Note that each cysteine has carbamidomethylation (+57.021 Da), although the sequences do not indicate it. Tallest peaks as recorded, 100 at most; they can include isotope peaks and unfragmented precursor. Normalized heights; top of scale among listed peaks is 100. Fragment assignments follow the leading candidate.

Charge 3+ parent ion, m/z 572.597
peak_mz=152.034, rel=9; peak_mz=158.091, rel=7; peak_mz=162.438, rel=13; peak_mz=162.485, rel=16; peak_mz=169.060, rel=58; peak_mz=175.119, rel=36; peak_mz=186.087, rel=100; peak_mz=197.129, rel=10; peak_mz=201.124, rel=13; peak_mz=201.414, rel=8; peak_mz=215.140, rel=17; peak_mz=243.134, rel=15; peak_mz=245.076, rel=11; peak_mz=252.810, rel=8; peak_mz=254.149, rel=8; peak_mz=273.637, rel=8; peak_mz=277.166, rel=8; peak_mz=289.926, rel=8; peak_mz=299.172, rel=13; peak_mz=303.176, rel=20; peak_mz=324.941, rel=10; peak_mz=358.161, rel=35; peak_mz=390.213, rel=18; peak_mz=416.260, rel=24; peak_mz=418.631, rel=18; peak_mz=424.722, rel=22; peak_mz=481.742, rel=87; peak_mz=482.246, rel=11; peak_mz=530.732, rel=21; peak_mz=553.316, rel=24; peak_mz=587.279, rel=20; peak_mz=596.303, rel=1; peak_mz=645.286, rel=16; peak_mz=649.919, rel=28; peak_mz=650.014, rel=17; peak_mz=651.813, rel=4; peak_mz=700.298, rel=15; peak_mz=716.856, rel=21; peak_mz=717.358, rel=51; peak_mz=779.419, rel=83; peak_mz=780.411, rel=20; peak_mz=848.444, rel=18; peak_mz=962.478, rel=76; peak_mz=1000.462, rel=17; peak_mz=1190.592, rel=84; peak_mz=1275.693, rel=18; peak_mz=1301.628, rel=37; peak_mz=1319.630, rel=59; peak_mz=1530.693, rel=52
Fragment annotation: 175.119 (y1 +R), 303.176 (y2 +Q), 416.260 (y3 +I), 553.316 (y4 +H), 277.166 (y4²⁺), 779.419 (y6 +PE), 390.213 (y6²⁺), 530.732 (y8²⁺ +NS[Phospho]), 587.279 (y9²⁺ +I), 1530.693 (y12 +LED), 186.087 (b2 +GQ), 299.172 (b3 +L), 848.444 (y7-H3PO4), 424.722 (y7-H3PO4²⁺), 962.478 (y8-H3PO4), 481.742 (y8-H3PO4²⁺), 1190.592 (y10-H3PO4), 1319.630 (y11-H3PO4), 700.298 (y11-H2O²⁺), 716.856 (y12-H3PO4²⁺), 169.060 (b2-NH3), 158.091 (a2), 215.140 (internal LE-CO), 243.134 (internal LE), 245.076 (internal ED), 358.161 (internal LED), 482.246 (y8-H3PO4²⁺+i)
Peptide: GQLEDINS[Phospho]PEHIQR
Reliability: secure
Molecular formula: C68H111N22O28P; Theoretical neutral mass: 1714.7676 Da; Bond coverage: 9 of 13; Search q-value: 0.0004; Order taken from the database: G1-Q2, E4-D5, N7-S8, P9-E10

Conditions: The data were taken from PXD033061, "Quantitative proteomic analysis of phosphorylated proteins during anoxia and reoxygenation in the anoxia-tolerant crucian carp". The sample was obtained from Carassius carassius. The proteins had been digested by trypsin. The mass spectrometer was Q Exactive.